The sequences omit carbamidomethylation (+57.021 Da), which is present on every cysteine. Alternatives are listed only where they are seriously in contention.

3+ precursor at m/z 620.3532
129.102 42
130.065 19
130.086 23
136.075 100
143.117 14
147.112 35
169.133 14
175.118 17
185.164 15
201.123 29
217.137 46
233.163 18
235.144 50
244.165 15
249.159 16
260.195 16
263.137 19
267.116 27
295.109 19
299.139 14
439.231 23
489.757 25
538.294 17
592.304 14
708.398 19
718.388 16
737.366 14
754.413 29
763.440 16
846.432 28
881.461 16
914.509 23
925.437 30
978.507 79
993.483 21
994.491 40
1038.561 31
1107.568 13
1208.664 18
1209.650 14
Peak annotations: 147.112 (y1); 260.195 (y2); 754.413 (y6); 1038.561 (y9); 1208.664 (y11); 439.231 (b5); 538.294 (b6); 708.398 (b8); 129.102 (y1-H2O); 130.086 (y1-NH3); 169.133 (a2)
Suggested sequence: VPAGNVIGIGNLEEHVLK
Probability: 90%
PTMs: none
Chemical formula: C83H139N23O25
Precursor mass error: +3.5 ppm
Backbone bonds with an ion: 8 of 17
Measured neutral mass: 1858.038 Da

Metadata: The sample was obtained from Nasonia vitripennis. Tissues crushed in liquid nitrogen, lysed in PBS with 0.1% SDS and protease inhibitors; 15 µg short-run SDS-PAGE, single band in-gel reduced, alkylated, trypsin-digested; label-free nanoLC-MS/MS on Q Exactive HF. Protein digestion was performed with trypsin. MS/MS acquired on Q Exactive HF.